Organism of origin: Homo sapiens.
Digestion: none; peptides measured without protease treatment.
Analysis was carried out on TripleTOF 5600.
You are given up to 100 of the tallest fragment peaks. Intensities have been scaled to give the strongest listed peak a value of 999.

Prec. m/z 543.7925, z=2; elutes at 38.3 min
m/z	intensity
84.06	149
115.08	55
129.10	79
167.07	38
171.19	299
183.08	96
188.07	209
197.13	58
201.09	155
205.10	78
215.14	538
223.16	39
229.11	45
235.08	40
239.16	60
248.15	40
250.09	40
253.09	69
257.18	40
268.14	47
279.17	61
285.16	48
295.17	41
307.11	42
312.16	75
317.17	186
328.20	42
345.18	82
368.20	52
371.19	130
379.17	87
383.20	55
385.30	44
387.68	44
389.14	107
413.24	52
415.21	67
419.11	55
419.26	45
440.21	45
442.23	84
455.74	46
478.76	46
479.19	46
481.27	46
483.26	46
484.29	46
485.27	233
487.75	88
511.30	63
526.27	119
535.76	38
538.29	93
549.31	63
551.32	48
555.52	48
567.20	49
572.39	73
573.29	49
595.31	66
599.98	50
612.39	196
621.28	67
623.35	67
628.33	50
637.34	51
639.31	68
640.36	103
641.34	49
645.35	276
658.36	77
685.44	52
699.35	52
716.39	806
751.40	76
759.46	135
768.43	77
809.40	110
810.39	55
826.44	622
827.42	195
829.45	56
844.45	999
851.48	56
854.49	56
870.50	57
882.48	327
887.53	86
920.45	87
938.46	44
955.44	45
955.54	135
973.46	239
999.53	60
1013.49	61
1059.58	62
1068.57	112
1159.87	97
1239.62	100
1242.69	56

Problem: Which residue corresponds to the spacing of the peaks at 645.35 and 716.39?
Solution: The difference is 71.04, which corresponds to alanine (A), residue mass 71.04.

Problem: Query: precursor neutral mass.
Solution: It comes to 1085.570 Da, via (m/z − 1.00728) × 2.

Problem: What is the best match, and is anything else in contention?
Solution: LEQAGRLNW
Probability correct: 99%

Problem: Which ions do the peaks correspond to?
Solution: 205.10 (y1), 645.35 (y5), 716.39 (y6), 844.45 (y7), 371.19 (b3), 442.23 (b4), 768.43 (b7), 882.48 (b8), 628.33 (y5-NH3), 699.35 (y6-NH3), 827.42 (y7-NH3), 637.34 (b6-H2O), 751.40 (b7-NH3), 215.14 (a2)